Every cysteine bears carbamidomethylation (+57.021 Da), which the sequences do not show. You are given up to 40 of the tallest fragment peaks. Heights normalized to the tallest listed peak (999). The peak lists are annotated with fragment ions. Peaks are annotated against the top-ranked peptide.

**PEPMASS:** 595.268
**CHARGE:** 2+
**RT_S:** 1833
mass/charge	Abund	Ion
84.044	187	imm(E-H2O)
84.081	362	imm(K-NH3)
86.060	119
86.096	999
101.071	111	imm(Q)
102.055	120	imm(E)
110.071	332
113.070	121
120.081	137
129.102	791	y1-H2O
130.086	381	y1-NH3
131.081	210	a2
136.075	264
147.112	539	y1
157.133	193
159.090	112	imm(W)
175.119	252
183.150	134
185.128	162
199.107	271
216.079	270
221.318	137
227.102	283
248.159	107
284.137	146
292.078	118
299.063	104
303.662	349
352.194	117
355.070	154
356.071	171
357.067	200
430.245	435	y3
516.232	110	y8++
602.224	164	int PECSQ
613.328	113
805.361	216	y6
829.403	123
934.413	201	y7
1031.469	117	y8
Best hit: GTPECSQPWK (0.99)
PTMs: only the fixed ones | Calculated monoisotopic mass: 1188.5234 Da | Bond coverage: 5 of 9 | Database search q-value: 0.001 | Measured neutral mass: 1188.521 Da | Residues whose order the peaks leave open: G1-T2, C5-Q7, P8-W9

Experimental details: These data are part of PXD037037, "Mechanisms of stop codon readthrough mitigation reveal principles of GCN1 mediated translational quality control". Organisms in this study: Caenorhabditis elegans and Homo sapiens. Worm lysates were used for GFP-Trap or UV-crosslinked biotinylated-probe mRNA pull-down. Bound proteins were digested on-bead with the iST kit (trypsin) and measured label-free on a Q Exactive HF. Digestion was done with trypsin. MS/MS on Q Exactive HF, fragmentation by HCD.